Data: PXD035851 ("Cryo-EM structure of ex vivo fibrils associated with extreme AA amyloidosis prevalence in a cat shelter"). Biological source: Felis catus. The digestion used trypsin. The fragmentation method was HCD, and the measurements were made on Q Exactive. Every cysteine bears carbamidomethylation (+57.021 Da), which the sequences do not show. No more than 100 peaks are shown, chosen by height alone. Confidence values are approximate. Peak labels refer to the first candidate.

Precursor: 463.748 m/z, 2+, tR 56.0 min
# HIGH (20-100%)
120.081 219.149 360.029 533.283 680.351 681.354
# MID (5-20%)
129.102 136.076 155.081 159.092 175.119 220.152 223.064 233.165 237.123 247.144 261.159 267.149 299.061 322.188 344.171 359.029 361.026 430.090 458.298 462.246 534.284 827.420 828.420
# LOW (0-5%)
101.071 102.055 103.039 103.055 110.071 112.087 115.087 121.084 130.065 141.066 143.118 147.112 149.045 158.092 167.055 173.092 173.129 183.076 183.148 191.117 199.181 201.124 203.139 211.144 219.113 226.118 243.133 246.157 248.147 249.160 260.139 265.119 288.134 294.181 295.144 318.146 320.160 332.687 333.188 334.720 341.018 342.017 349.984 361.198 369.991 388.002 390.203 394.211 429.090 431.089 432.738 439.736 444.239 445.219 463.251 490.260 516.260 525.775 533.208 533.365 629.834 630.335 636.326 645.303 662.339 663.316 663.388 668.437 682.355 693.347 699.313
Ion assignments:
m/z 112.087: imm(R-NH3)
m/z 120.081: imm(F)
m/z 121.084: imm(F) isotope
m/z 155.081: int AT-H2O
m/z 158.092: y1-NH3
m/z 159.092: imm(W)
m/z 173.092: int AT
m/z 175.119: y1
m/z 191.117: int FA-CO
m/z 219.113: int FA
m/z 219.149: a2
m/z 220.152: a2 isotope
m/z 247.144: b2
m/z 248.147: b2 isotope
m/z 260.139: int TW-CO
m/z 267.149: int FF-CO
m/z 288.134: int TW
m/z 295.144: int FF
m/z 320.160: int FAT
m/z 344.171: y2-NH3
m/z 361.198: y2
m/z 394.211: b3
m/z 444.239: y3-H2O
m/z 445.219: y3-NH3
m/z 516.260: y4-NH3
m/z 533.283: y4
m/z 534.284: y4 isotope
m/z 662.339: y5-H2O
m/z 680.351: y5
m/z 681.354: y5 isotope
m/z 682.355: y5 2nd isotope
m/z 827.420: y6
m/z 828.420: y6 isotope
Proposed sequence: VFFATWR
Match probability: 0.99
Formula: C47H63N11O9 | Calculated mass: 925.4810 Da | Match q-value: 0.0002 | Order taken from the database: A4-T5